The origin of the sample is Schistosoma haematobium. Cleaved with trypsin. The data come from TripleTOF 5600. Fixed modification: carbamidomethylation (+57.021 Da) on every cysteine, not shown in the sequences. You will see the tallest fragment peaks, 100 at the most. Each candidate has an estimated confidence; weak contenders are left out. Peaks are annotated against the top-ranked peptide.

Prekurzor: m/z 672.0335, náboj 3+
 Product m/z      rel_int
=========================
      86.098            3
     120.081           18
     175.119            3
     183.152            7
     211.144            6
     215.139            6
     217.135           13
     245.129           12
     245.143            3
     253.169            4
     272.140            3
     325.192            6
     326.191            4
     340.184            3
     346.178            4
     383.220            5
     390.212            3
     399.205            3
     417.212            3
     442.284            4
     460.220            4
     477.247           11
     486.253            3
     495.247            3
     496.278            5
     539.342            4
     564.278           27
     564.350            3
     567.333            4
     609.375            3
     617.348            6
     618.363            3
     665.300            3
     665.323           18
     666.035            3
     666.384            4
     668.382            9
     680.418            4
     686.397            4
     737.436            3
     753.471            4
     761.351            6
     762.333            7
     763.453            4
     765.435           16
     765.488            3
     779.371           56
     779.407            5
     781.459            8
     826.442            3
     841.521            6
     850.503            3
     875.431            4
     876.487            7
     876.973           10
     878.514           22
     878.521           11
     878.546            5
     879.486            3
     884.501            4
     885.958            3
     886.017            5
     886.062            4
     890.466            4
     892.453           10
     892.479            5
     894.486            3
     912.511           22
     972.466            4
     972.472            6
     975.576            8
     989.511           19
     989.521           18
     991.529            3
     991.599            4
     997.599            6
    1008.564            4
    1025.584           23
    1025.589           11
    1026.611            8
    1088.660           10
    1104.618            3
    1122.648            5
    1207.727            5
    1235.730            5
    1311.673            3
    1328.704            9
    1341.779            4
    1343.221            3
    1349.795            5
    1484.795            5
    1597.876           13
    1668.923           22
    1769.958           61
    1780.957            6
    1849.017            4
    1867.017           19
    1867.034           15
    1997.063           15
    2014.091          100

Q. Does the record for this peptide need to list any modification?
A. The answer is no.

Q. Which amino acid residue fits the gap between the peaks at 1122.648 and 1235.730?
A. The gap comes to 113.082. The residue that fits is leucine or isoleucine (L/I), residue mass 113.084.

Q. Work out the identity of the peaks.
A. y1 (175.119) | y3 (390.212) | y4 (477.247) | y5 (564.278) | y6 (665.323) | y7 (779.371) | y8 (892.453) | y9 (989.511) | y9(2+) (495.247) | y12 (1328.704) | y13 (1484.795) | y14 (1597.876) | y15 (1668.923) | y16 (1769.958) | y17 (1867.017) | b2 (245.129) | b3 (346.178) | b4 (417.212) | b6 (686.397) | b8 (912.511) | b9 (1025.584) | b10 (1122.648) | b11 (1235.730) | b11(2+) (618.363) | y2-17 (272.140) | y4-17 (460.220) | y7-18 (761.351) | y7-17 (762.333) | y8-17 (875.431) | y9-17 (972.472) | y9-18(2+) (486.253) | y12-17 (1311.673) | y15-17(2+) (826.442) | y16-18(2+) (876.487) | y16-17(2+) (876.973) | y17-18 (1849.017) | b4-18 (399.205) | b6-18 (668.382) | b7-18 (765.435) | b7-18(2+) (383.220) | b8-18 (894.486) | b9-17 (1008.564) | b10-18 (1104.618) | b12-18(2+) (666.384) | a2 (217.135) | a8 (884.501) | a11 (1207.727) | precursor-18(3+) (666.035) | precursor (2014.091) | internal IP-28 (183.152) | internal IP (211.144) | imm. L/I (86.098) | imm. F (120.081)

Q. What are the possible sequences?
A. FPTAIRPEIPLNTSSTNR
Confidence: 99%

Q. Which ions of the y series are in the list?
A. y1, y3, y4, y5, y6, y7, y8, y9, y12, y13, y14, y15, y16 and y17.